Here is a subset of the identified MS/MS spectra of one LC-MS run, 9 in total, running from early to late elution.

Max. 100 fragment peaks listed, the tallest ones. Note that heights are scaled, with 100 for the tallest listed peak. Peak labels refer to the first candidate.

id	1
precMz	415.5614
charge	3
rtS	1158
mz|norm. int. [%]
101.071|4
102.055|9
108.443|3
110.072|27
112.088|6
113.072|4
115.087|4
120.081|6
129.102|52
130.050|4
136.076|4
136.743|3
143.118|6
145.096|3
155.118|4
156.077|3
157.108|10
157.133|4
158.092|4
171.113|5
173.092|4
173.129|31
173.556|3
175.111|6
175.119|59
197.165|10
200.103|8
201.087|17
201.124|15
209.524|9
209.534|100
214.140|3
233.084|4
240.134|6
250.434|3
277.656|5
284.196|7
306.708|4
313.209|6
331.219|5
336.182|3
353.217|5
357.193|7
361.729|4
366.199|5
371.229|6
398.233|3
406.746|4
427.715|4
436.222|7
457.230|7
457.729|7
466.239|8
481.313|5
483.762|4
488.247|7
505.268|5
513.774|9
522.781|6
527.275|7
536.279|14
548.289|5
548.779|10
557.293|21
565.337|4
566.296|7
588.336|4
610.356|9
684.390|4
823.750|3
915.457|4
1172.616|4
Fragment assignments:
- 175.12: y1
- 331.22: y2
- 366.20: y5 2+
- 466.24: y7 2+
- 522.78: y8 2+
- 566.30: y9 2+
- 201.12: b2
- 457.73: b8 2+
- 157.11: y1-H2O
- 158.09: y1-NH3
- 313.21: y2-H2O
- 357.19: y5-H2O 2+
- 457.23: y7-H2O 2+
- 513.77: y8-H2O 2+
- 557.29: y9-H2O 2+
- 527.28: b9-NH3 2+
- 173.13: a2
- 102.06: E immonium
- 112.09: R-NH3 immonium
Ranking:
1. LSIAEERDRR, 90%

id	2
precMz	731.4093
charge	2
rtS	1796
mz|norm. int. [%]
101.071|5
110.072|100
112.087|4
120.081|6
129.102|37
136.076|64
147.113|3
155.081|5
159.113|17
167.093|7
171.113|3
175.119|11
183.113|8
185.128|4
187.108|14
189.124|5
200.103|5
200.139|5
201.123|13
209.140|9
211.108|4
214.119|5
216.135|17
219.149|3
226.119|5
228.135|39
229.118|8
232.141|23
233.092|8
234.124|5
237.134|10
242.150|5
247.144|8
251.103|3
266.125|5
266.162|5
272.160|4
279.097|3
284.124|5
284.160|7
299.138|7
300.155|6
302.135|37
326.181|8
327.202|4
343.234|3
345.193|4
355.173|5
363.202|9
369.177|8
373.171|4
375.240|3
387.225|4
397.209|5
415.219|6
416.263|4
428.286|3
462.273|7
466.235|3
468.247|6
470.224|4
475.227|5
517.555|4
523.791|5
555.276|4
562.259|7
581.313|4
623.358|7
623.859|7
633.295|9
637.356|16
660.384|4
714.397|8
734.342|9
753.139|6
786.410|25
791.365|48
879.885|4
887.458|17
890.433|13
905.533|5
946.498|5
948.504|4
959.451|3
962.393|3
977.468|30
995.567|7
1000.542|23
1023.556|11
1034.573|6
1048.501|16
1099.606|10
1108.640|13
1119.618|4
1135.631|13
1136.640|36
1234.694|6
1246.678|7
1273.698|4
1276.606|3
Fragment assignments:
- 175.12: y1
- 416.26: y3
- 786.41: y7
- 887.46: y8
- 1000.54: y9
- 1099.61: y10
- 1246.68: y11
- 216.14: b2
- 363.20: b3
- 462.27: b4
- 345.19: b3-H2O
- 101.07: Q immonium
- 112.09: R-NH3 immonium
- 120.08: F immonium
Ranking:
1. SKFVITPGSEQIR, 90%
Looks chimeric with: SVDLASVGTASGADGR [z=2] - b2 187.11, y2 232.14, b3 302.14, b4 415.22, y5 475.23, y6 562.26, y7 633.30, y8 734.34, y9 791.37, y10 890.43, y11 977.47, y12 1048.50, y14 1276.61

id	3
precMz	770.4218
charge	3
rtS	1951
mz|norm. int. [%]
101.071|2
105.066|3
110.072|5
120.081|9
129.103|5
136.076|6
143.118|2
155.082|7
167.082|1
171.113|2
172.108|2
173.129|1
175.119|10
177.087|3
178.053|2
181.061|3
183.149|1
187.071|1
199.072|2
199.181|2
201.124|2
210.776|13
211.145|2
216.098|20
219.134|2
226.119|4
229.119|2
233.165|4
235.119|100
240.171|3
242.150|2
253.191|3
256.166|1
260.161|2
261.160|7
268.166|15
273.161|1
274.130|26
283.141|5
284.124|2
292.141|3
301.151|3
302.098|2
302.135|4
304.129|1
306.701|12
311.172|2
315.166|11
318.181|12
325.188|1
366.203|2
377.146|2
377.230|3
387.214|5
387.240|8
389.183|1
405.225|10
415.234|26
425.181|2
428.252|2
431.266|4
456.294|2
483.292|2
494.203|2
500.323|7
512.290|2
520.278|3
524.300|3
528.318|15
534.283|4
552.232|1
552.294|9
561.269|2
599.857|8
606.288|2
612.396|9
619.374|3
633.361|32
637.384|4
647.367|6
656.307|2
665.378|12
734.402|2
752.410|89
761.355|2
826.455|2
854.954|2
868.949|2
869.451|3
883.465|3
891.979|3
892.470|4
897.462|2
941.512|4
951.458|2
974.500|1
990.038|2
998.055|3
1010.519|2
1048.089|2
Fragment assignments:
- 175.12: y1
- 612.40: y5
- 306.70: y5 2+
- 826.46: y15 2+
- 891.98: y16 2+
- 941.51: y17 2+
- 998.06: y18 2+
- 216.10: b2
- 315.17: b3
- 428.25: b4
- 512.29: y9-H2O 2+
- 199.07: b2-NH3
- 883.47: b9-H2O
- 101.07: Q immonium
Ranking:
1. SQVIVMAATNRPNSIDPALRR, 90%

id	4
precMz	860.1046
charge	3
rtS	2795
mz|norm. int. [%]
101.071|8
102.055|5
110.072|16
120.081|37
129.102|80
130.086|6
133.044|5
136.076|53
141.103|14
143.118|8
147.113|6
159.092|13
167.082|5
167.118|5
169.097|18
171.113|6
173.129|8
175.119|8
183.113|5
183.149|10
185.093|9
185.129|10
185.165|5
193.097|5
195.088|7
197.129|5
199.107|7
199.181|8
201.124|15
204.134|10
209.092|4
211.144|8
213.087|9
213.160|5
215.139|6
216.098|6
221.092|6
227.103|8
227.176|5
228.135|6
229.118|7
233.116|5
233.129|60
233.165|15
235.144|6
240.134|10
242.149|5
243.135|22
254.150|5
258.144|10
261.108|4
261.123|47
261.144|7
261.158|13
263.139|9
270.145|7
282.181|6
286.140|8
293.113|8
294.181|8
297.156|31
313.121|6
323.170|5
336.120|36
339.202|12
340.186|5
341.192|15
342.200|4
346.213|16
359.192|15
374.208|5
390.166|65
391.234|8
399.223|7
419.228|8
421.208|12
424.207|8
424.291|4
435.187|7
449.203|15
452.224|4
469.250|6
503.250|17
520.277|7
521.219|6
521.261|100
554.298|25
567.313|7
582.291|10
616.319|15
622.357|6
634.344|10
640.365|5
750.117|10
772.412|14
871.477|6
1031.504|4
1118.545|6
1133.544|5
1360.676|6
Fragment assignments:
- 147.11: y1
- 204.13: y2
- 341.19: y3
- 469.25: y4
- 616.32: y5
- 772.41: y7
- 871.48: y8
- 1031.50: y9
- 1118.55: y10
- 258.14: b2
- 359.19: b3
- 640.37: b6
- 129.10: y1-H2O
- 130.09: y1-NH3
- 452.22: y4-NH3
- 240.13: b2-H2O
- 622.36: b6-H2O
- 102.06: a1
- 101.07: Q immonium
- 110.07: H immonium
- 120.08: F immonium
- 133.04: C(cam) immonium
- 136.08: Y immonium
Ranking:
1. [+42.0106]-SKTPAIGIDLGTTYSC[+57.0215]VGVFQHGK, 98%

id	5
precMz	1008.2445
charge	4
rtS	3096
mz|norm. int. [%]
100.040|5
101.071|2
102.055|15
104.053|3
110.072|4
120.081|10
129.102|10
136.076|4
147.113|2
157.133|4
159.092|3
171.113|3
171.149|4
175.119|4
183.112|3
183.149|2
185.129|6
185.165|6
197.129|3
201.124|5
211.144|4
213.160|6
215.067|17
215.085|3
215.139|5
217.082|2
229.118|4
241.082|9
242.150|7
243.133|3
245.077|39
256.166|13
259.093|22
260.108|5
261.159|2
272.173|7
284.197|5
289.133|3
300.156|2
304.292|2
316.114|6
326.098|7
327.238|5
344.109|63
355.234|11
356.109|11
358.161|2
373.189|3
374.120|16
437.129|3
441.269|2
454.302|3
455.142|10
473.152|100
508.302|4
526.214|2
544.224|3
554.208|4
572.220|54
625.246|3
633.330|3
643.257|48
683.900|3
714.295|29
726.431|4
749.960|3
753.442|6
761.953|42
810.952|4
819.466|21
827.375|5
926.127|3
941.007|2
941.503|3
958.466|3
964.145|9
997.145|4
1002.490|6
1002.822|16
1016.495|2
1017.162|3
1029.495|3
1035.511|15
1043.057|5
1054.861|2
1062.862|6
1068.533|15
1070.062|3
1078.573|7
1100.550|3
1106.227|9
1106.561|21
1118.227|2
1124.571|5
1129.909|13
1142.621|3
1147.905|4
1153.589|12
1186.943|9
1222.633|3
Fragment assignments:
- 175.12: y1
- 272.17: y2
- 441.27: y8 2+
- 726.43: y13 2+
- 761.95: y14 2+
- 508.30: y14 3+
- 819.47: y15 2+
- 941.01: y18 2+
- 1043.06: y20 2+
- 1078.57: y21 2+
- 1142.62: y22 2+
- 1222.63: y23 2+
- 926.13: y27 3+
- 964.15: y28 3+
- 1002.49: y29 3+
- 1035.51: y30 3+
- 1068.53: y31 3+
- 1106.23: y32 3+
- 1129.91: y33 3+
- 1153.59: y34 3+
- 100.04: b1
- 215.07: b2
- 344.11: b3
- 473.15: b4
- 572.22: b5
- 643.26: b6
- 714.30: b7
- 827.38: b8
- 753.44: y14-NH3 2+
- 810.95: y15-NH3 2+
- 1070.06: y21-NH3 2+
- 326.10: b3-H2O
- 455.14: b4-H2O
- 554.21: b5-H2O
- 625.25: b6-H2O
- 316.11: a3
- 544.22: a5
- 157.13: internal AL-CO
- 171.11: internal VA
- 183.11: internal SI-H2O
- 185.13: internal AL
- 185.17: internal LV-CO
- 201.12: internal SI
- 213.16: internal LV
- 217.08: internal DE-CO
- 229.12: internal EV
- 241.08: internal EE-H2O
- 242.15: internal VAA
- 245.08: internal DE
- 256.17: internal AAL
- 259.09: internal EE
- 284.20: internal ALV
- 289.13: internal C[+57.0215]K
- 300.16: internal EVA
- 355.23: internal VAAL
- 356.11: internal DEE-H2O
- 358.16: internal EEV
- 374.12: internal DEE
- 102.06: E immonium
- 104.05: M immonium
- 120.08: F immonium
- 941.50: y18 2+ 13C
- 1002.82: y29 3+ 13C
- 1106.56: y32 3+ 13C
Ranking:
1. [+42.0106]-GDEEVAALVVDNGSGMC[+57.0215]KAGFAGDDAPRAVFPSIVGRPR, 99%

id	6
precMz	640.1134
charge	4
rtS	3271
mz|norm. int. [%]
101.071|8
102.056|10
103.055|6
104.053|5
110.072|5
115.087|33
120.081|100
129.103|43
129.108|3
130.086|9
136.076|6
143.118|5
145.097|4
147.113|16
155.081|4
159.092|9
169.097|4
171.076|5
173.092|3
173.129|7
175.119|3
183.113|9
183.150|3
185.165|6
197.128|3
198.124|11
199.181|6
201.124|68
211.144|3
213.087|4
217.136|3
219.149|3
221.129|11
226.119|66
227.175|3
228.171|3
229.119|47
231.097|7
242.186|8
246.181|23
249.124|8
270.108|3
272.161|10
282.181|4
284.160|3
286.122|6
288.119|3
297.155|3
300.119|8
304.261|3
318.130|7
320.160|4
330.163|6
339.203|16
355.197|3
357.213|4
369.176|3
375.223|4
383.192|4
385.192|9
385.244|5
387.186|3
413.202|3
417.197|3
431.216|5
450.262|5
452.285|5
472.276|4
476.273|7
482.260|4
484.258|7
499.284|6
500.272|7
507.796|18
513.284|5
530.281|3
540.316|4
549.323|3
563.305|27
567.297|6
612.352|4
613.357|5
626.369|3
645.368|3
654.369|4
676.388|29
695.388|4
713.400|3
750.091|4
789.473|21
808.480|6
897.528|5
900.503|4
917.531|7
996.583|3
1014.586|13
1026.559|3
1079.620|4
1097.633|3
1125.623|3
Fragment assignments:
- 147.11: y1
- 246.18: y2
- 375.22: y3
- 476.27: y4
- 563.31: y5
- 676.39: y6
- 789.47: y7
- 917.53: y8
- 1014.59: y9
- 507.80: y9 2+
- 229.12: b2
- 330.16: b3
- 387.19: b4
- 500.27: b5
- 613.36: b6
- 1026.56: b10
- 129.10: y1-H2O
- 130.09: y1-NH3
- 228.17: y2-H2O
- 357.21: y3-H2O
- 900.50: y8-NH3
- 450.26: y8-H2O 2+
- 996.58: y9-H2O
- 499.28: y9-NH3 2+
- 369.18: b4-H2O
- 482.26: b5-H2O
- 654.37: b13-H2O 2+
- 201.12: a2
- 472.28: a5
- 155.08: internal PG
- 169.10: internal AP
- 198.12: internal PQ-CO
- 199.18: internal IL-CO
- 213.09: internal ET-H2O
- 221.13: internal TF-CO
- 226.12: internal PQ
- 227.18: internal IL
- 231.10: internal ET
- 242.19: internal LK
- 249.12: internal TF
- 270.11: internal ETG-H2O
- 272.16: internal TGI
- 286.12: internal PGM
- 288.12: internal ETG
- 297.16: internal APQ
- 300.12: internal STE-H2O
- 318.13: internal STE
- 320.16: internal TFA
- 339.20: internal PQI
- 385.19: internal PGMV
- 385.24: internal TGIL
- 417.20: internal STEV
- 431.22: internal LSTE
- 452.29: internal PQIL
- 484.26: internal PGMVV
- 101.07: Q immonium
- 102.06: E immonium
- 104.05: M immonium
- 120.08: F immonium
Ranking:
1. VETGILKPGMVVTFAPQILSTEVK, 99%

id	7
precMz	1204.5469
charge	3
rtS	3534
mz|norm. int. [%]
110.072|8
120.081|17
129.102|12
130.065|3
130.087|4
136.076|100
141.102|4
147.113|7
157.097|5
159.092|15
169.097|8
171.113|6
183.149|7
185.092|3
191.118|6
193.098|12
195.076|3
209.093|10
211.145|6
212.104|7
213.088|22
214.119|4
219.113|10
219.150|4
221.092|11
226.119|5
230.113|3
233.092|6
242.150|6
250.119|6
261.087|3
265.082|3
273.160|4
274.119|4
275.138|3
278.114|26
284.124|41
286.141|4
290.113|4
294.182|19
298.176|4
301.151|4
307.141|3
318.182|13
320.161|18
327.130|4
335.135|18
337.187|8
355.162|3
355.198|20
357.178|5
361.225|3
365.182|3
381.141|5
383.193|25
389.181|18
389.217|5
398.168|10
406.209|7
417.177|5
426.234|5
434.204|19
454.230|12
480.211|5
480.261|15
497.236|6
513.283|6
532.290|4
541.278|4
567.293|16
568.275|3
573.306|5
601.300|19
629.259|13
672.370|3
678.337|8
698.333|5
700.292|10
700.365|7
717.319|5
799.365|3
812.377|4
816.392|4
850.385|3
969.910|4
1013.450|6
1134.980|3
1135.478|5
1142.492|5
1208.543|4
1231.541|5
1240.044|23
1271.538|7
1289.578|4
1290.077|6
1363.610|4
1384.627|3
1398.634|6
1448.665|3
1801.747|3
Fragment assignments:
- 147.11: y1
- 294.18: y2
- 480.26: y3
- 567.29: y4
- 698.33: y5
- 812.38: y6
- 1013.45: y8
- 1142.49: y9
- 1271.54: y10
- 1384.63: y11
- 1801.75: y15
- 969.91: y16 2+
- 1134.98: y19 2+
- 1240.04: y21 2+
- 1289.58: y22 2+
- 1398.63: y24 2+
- 157.10: b2
- 320.16: b3
- 434.20: b4
- 717.32: b7
- 816.39: b8
- 130.09: y1-NH3
- 1231.54: y21-NH3 2+
- 417.18: b4-NH3
- 629.26: b6-NH3
- 700.29: b7-NH3
- 799.37: b8-NH3
- 1448.67: b27-H2O 2+
- 129.10: a2
- 406.21: a4
- 171.11: internal AV
- 183.15: internal PI-CO
- 185.09: internal PD-CO
- 191.12: internal AF-CO
- 193.10: internal GY-CO
- 211.15: internal PI
- 212.10: internal NP
- 213.09: internal PD
- 219.11: internal AF
- 221.09: internal GY
- 242.15: internal AVA
- 250.12: internal YN-CO
- 274.12: internal SW
- 278.11: internal YN
- 284.12: internal PDA
- 286.14: internal DAV
- 298.18: internal PIS
- 318.18: internal VAF
- 327.13: internal NPD
- 335.14: internal GYN
- 355.20: internal PISG
- 357.18: internal DAVA
- 383.19: internal PDAV
- 389.22: internal AVAF
- 398.17: internal NPDA
- 454.23: internal PDAVA
- 541.28: internal PISGW
- 601.30: internal PDAVAF
- 678.34: internal PISGWH
- 110.07: H immonium
- 120.08: F immonium
- 136.08: Y immonium
- 159.09: W immonium
- 1135.48: y19 2+ 13C
- 1290.08: y22 2+ 13C
Ranking:
1. VGYNPDAVAFVPISGWHGDNMIEESNNMSWFK, 99%

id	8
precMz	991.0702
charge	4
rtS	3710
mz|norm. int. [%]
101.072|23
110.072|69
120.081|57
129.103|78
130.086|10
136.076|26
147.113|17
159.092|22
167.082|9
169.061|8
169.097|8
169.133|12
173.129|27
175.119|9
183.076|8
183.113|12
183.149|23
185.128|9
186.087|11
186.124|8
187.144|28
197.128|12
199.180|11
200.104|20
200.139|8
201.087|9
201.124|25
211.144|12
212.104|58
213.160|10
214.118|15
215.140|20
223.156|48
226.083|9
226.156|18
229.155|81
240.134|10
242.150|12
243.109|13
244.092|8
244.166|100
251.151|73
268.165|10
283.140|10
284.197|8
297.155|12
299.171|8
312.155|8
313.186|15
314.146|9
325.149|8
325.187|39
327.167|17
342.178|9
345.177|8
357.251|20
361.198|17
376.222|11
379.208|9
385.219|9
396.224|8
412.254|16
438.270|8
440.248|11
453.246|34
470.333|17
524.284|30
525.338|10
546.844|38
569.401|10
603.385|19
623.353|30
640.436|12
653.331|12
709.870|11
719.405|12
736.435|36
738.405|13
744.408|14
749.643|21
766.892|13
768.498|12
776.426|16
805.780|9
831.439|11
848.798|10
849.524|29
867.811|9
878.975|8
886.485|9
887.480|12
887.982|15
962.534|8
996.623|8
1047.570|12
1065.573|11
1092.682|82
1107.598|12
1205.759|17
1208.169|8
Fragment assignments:
- 147.11: y1
- 244.17: y2
- 357.25: y3
- 470.33: y4
- 569.40: y5
- 640.44: y6
- 768.50: y7
- 1092.68: y10
- 546.84: y10 2+
- 1205.76: y11
- 603.39: y11 2+
- 251.15: b2
- 379.21: b3
- 1047.57: b9
- 524.28: b9 2+
- 653.33: b11 2+
- 709.87: b12 2+
- 766.89: b13 2+
- 887.48: b15 2+
- 1065.57: b19 2+
- 744.41: b20 3+
- 1208.17: b22 2+
- 805.78: b22 3+
- 886.49: b25 3+
- 129.10: y1-H2O
- 130.09: y1-NH3
- 226.16: y2-H2O
- 361.20: b3-H2O
- 878.98: b15-NH3 2+
- 1107.60: b20-NH3 2+
- 223.16: a2
- 214.12: internal GGV
- 243.11: internal QGG
- 284.20: internal LAV
- 299.17: internal QAV
- 313.19: internal QLA
- 314.15: internal AQGG
- 325.19: internal LPN
- 342.18: internal QGGV
- 345.18: internal SGVT
- 412.25: internal QLAV
- 438.27: internal LPNI
- 453.25: internal PNIQ
- 623.35: internal PNIQAV
- 101.07: Q immonium
- 110.07: H immonium
- 887.98: b15 2+ 13C
Ranking:
1. HLQLAVRNDEELNKLLSGVTIAQGGVLPNIQAVLLPK, 99%

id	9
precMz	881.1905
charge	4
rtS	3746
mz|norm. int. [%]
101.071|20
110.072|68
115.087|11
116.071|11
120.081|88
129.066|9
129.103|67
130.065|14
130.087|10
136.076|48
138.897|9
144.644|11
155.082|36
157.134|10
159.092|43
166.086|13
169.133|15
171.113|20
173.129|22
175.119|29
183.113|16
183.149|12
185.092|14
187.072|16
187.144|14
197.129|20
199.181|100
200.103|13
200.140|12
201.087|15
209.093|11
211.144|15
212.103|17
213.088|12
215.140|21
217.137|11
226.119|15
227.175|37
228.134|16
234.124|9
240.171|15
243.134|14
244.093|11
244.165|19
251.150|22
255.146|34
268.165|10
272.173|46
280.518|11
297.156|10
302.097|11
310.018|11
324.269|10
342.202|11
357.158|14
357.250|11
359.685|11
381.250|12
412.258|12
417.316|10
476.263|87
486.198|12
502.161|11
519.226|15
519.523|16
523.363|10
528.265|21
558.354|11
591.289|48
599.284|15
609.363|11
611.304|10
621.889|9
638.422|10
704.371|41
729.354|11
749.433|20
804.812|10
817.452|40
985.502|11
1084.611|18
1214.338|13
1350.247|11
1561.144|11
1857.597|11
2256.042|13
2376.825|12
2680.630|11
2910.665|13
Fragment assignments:
- 175.12: y1
- 272.17: y2
- 476.26: y4
- 591.29: y5
- 704.37: y6
- 817.45: y7
- 1084.61: y10
- 985.50: y17 2+
- 227.18: b2
- 528.27: b5
- 255.15: y2-NH3
- 199.18: a2
- 268.17: internal PGI
- 302.10: internal ADD
- 342.20: internal ELV
- 357.16: internal PVC[+57.0215]
- 381.25: internal PGIL
- 412.26: internal LVAQ
- 486.20: internal PVC[+57.0215]E
- 502.16: internal PEC[+57.0215]D
- 599.28: internal PVC[+57.0215]EL
- 609.36: internal PGILLD
- 101.07: Q immonium
- 120.08: F immonium
Ranking:
1. LIADDPVC[+57.0215]ELVAQQLDRPEC[+57.0215]DPGILLDGFPR, 90%

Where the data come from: Organism: Macrostomum lignano. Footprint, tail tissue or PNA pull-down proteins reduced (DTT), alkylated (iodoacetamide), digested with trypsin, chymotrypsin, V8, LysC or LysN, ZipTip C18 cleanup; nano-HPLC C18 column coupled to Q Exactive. Sample conditions: strain: DV1. Digested with trypsin. Fragmentation: HCD; instrument: Q Exactive.